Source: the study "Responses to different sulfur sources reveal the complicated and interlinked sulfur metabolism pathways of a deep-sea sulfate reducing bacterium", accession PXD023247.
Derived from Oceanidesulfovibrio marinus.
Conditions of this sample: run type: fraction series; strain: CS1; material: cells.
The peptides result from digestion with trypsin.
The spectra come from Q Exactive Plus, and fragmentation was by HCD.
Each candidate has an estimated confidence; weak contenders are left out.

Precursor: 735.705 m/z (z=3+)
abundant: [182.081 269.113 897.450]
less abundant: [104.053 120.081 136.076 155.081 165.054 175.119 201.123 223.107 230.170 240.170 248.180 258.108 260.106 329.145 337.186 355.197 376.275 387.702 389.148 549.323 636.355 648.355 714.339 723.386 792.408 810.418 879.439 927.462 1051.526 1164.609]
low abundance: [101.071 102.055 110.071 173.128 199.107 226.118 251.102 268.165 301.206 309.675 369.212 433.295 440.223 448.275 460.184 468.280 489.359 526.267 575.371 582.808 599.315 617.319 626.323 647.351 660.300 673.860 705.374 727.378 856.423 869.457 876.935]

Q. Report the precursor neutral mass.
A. It comes to 2204.093 Da, via (m/z − 1.00728) × 3.

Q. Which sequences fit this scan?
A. (+229.16)-AFTSSSSPGISLMQEAISY (0.99)

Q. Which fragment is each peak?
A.
269.11  y2
182.08  y1
897.45  b7
136.08  imm. Y
810.42  b6
879.44  b7-18
258.11  int QE
792.41  b6-18
120.08  imm. F
1051.53  b9
155.08  int PG
260.11  int MQ
329.15  int QEA
230.17  tag ion
201.12  int IS
723.39  b5
636.36  b4
549.32  b3
1164.61  b10
355.20  int SPGI
389.15  int MQE
104.05  imm. M
268.17  int PGI
251.10  y2-18
869.46  a7
102.06  imm. E
460.18  int MQEA
301.21  b1
448.28  b2
101.07  imm. Q
173.13  int IS-28
468.28  int PGISL
705.37  b5-18